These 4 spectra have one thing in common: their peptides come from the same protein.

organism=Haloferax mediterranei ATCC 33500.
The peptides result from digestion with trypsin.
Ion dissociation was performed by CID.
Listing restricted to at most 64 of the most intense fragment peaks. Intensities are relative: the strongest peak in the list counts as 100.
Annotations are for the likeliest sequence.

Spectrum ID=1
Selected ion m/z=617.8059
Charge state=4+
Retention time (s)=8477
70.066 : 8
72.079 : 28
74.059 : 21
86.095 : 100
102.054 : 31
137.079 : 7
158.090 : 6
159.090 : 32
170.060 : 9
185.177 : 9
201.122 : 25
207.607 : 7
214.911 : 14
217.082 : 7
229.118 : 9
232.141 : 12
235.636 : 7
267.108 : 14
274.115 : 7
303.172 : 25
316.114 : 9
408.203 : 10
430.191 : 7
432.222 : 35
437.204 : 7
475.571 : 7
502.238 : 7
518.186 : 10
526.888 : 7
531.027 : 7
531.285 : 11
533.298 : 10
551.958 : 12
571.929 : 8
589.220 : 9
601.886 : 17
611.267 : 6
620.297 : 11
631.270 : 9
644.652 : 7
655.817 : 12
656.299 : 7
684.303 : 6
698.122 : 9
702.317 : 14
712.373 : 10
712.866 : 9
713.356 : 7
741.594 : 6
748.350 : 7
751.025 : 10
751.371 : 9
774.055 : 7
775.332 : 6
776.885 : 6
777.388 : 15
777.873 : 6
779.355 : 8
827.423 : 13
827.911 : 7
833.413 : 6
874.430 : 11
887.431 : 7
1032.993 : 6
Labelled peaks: 72.079 is imm(V); 74.059 is imm(T); 86.095 is imm(L/I); 102.054 is imm(E); 158.090 is y1-NH3; 159.090 is imm(W); 201.122 is b2; 207.607 is y4-H2O^2+; 229.118 is internal EV; 232.141 is y2; 267.108 is internal EH; 303.172 is y3; 316.114 is internal DEA; 432.222 is y4; 502.238 is b4; 518.186 is internal SWDE; 531.285 is y5; 620.297 is y11^2+; 631.270 is b5; 655.817 is y12^2+; 684.303 is b6-H2O; 702.317 is b6; 712.373 is y13^2+; 748.350 is b13^2+; 776.885 is y14^2+; 827.423 is y15^2+; 874.430 is y8; 1032.993 is y19-NH3^2+
Leading candidate: ISWDEALTEIAEHVVDEVEAGR (prob. 99%)

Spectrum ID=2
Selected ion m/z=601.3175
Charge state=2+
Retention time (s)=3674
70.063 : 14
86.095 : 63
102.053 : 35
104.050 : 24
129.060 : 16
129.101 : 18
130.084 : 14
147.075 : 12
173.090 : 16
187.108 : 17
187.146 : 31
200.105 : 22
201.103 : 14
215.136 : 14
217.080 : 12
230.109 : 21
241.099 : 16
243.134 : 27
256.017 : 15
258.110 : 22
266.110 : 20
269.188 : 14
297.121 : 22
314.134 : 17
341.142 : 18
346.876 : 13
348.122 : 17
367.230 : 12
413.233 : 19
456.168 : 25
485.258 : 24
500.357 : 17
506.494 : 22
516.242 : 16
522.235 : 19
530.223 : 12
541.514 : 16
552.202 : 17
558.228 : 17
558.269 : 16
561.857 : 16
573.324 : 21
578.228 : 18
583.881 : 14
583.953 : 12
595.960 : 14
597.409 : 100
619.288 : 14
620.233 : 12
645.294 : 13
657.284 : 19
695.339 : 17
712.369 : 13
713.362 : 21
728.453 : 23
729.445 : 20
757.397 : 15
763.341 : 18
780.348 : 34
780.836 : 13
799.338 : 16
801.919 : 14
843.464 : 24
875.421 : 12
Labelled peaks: 70.063 is imm(P); 86.095 is imm(L/I); 102.053 is a1; 258.110 is b2; 341.142 is b3-H2O; 348.122 is internal TDM; 413.233 is y7-H2O^2+; 456.168 is b4-H2O; 500.357 is y4; 597.409 is y5; 728.453 is y6; 843.464 is y7
Leading candidate: EQTDMPLLVR (prob. 99%)

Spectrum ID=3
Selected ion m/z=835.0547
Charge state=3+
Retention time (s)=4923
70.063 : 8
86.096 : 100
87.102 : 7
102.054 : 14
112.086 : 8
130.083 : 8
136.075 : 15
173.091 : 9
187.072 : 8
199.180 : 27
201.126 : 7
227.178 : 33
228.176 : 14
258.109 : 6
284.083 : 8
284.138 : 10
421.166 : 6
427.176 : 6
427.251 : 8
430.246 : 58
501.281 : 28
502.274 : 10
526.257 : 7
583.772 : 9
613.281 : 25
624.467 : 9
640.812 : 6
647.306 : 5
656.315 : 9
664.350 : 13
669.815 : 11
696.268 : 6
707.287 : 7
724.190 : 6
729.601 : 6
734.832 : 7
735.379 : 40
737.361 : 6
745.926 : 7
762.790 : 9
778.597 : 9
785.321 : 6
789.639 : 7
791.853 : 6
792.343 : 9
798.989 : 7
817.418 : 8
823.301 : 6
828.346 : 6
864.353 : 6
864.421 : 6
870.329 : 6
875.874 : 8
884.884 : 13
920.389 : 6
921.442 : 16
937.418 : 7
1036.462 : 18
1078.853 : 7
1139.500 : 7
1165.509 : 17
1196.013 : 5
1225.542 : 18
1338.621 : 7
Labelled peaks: 70.063 is imm(P); 86.096 is imm(L/I); 102.054 is imm(E); 136.075 is imm(Y); 187.072 is internal GE; 199.180 is a2; 227.178 is b2; 258.109 is internal EAG; 284.138 is internal PW; 427.251 is b4; 430.246 is y3; 501.281 is y4; 613.281 is b11^2+; 647.306 is y5-NH3; 664.350 is y5; 669.815 is b12^2+; 735.379 is y6; 791.853 is b14^2+; 864.421 is y7; 875.874 is b16-H2O^2+; 884.884 is b16^2+; 920.389 is b17^2+; 921.442 is y8; 1036.462 is y9; 1165.509 is y10; 1225.542 is b11; 1338.621 is b12
Leading candidate: LLEAGDHWTSDIEDGEAYAPWK (prob. 99%)

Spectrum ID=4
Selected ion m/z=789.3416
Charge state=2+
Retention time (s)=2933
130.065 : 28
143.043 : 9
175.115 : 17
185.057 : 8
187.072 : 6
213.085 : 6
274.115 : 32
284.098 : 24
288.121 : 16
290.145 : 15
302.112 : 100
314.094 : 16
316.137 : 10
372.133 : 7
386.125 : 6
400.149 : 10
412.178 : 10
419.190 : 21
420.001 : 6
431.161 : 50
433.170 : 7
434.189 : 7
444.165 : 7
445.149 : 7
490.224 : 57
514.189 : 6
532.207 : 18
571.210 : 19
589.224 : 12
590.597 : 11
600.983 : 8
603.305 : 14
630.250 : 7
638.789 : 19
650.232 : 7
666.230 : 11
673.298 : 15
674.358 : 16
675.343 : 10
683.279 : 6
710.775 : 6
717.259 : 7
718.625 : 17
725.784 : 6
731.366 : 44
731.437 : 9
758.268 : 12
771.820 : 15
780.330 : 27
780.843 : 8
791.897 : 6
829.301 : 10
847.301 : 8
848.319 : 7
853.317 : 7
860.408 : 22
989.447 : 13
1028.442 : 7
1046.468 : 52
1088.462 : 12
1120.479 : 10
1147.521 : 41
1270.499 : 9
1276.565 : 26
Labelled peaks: 187.072 is internal GE; 274.115 is a2; 284.098 is b2-H2O; 288.121 is internal ETG; 290.145 is y2; 302.112 is b2; 419.190 is y3; 431.161 is b3; 490.224 is y4; 514.189 is b4-H2O; 532.207 is b4; 571.210 is b5-H2O; 589.224 is b5; 603.305 is y5; 638.789 is y12^2+; 674.358 is y6; 731.366 is y7; 780.330 is p-H2O^2+; 829.301 is b7-H2O; 847.301 is b7; 860.408 is y8; 989.447 is y9; 1046.468 is y10; 1088.462 is b10; 1147.521 is y11; 1270.499 is b12-H2O; 1276.565 is y12
Leading candidate: DWETGEEGALAEDR (prob. 99%)

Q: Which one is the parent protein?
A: Respiratory nitrate reductase subunit alpha (narG, I3R9M9).

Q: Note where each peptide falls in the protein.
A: ISWDEALTEIAEHVVDEVEAGR (187-208), EQTDMPLLVR (353-362), DWETGEEGALAEDR (726-739), LLEAGDHWTSDIEDGEAYAPWK (773-794).

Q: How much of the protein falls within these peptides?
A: 68 of 984 residues (7%).